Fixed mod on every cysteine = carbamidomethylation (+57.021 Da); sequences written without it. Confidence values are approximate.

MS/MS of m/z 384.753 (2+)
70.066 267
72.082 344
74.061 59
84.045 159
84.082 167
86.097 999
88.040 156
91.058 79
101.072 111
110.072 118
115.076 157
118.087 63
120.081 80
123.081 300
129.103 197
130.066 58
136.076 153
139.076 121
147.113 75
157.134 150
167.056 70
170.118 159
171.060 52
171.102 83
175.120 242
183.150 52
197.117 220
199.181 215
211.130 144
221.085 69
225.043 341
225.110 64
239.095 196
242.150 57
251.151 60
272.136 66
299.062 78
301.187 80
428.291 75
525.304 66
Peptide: LIQIGPK
Conf.: probable
Mods: none
Elemental formula: C36H65N9O9
Monoisotopic mass: 767.4905 Da
Protein: HEAT repeat domain-containing protein (NITMOv2_4495, A0A0K2GJ17)
Protein's organism: Nitrospira moscoviensis
Residues whose order the peaks leave open: L1-I4, G5-P6
Peaks accounted for:
* 70.07 = imm. P
* 84.05 = imm. Q-NH3
* 84.08 = imm. K-NH3
* 86.10 = imm. L/I
* 101.07 = imm. Q
* 129.10 = y(1)-H2O+
* 147.11 = y(1)+
* 199.18 = a(2)+
* 301.19 = y(3)+
* 525.30 = y(5)-NH3+

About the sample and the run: Sample: Nitrospira moscoviensis. The sample: strain: M-1; genome: NZ_CP011801.1; material: cells; medium: NOB mineral salts medium with nitrite; setting: membrane bioreactor, steady state; extract: membrane protein fraction (DDM solubilised). Enzyme: trypsin. Acquired on Q Exactive.